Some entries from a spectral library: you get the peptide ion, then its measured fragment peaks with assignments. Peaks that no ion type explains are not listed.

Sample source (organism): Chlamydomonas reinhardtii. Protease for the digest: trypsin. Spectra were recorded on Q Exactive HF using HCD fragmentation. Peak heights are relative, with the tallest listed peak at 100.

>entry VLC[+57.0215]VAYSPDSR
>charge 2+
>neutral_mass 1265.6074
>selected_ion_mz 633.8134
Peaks
133.043/70 "Imm-C(cam)";
136.076/11 "Imm-Y";
171.113/8 "internal VA";
175.119/14 "y1";
185.165/87 "a2";
213.160/55 "b2";
232.111/58 "internal C[+57.0215]V-CO";
260.106/21 "internal C[+57.0215]V";
262.151/96 "y2";
274.122/15 "internal LC[+57.0215]";
331.143/22 "internal C[+57.0215]VA";
373.191/42 "b3";
457.205/14 "y4-NH3";
474.228/16 "y4";
561.261/33 "y5";
724.326/56 "y6";
795.363/100 "y7";
894.433/52 "y8"
Posterior probability: 0.99

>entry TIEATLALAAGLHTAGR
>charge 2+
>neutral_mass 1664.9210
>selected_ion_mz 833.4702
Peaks
110.072/69 "Imm-H";
175.119/66 "y1";
187.144/100 "a2";
215.139/59 "b2";
298.212/43 "internal LAL";
498.259/35 "b5-H2O";
711.393/41 "y7";
782.426/59 "y8";
853.465/80 "y9";
966.549/67 "y10";
1037.588/83 "y11";
1150.671/36 "y12"
Posterior probability: 0.99